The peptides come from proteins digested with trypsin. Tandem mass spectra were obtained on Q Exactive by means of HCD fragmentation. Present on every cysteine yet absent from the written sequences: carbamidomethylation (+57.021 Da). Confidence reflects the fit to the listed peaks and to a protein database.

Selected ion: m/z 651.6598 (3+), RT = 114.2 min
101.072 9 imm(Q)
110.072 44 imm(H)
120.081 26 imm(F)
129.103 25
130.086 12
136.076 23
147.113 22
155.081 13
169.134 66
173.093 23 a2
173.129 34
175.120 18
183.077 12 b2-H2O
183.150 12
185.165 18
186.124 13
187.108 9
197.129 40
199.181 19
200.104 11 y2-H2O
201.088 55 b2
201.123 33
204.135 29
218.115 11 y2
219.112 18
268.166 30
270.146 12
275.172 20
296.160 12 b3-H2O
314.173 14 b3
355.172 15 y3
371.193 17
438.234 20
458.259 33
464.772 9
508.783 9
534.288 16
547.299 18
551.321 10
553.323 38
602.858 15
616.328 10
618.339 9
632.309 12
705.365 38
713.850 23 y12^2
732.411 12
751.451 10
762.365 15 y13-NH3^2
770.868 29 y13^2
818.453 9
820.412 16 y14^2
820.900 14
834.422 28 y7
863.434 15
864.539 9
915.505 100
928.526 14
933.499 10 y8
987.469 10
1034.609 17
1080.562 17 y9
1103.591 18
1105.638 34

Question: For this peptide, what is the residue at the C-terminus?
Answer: A, that is, alanine.

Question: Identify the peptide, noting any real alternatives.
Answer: EAIVNSCVFVHQTLHQA (0.99)

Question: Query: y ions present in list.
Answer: y2, y3, y7, y8, y9, y12, y13 and y14.

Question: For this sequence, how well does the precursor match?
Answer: Calc. m/z 651.6598, error +0.1 ppm.

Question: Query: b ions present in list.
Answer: b2 and b3.

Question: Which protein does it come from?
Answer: Cytoplasmic dynein 1 heavy chain 1 (DYNC1H1, Q14204, Homo sapiens), residues 3141 to 3157; it is shared, with other genes numbering 25.